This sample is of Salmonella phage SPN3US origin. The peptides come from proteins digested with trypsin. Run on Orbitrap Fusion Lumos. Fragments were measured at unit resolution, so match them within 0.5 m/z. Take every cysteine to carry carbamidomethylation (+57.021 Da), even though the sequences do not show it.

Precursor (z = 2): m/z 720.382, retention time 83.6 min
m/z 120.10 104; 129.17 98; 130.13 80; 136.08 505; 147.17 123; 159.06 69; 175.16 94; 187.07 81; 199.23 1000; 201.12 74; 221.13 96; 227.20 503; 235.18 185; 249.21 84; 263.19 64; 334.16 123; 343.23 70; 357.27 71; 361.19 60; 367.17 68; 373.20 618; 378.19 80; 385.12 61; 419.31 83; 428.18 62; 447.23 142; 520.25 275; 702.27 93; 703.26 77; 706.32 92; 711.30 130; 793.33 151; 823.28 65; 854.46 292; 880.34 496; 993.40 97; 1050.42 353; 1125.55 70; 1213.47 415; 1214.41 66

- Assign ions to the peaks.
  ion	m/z
y1 +K	147.17
y3 +PE	373.20
y4 +F	520.25
y5 +W	706.32
y6 +S	793.33
y7 +S	880.34
y8 +I	993.40
y9 +G	1050.42
y10 +Y	1213.47
b2 +LI	227.20
b4 +YG	447.23
y1-18	129.17
a2	199.23
a4	419.31
parent-18^2+	711.30
imm(F)	120.10
imm(Y)	136.08
imm(W)	159.06
y10 iso1	1214.41

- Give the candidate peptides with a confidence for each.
  1. LIYGISSWFPEK	99%

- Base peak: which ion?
  m/z: 199.23 | Ion: a2 | Description: the first 2 residues (LI), charge 1+, minus CO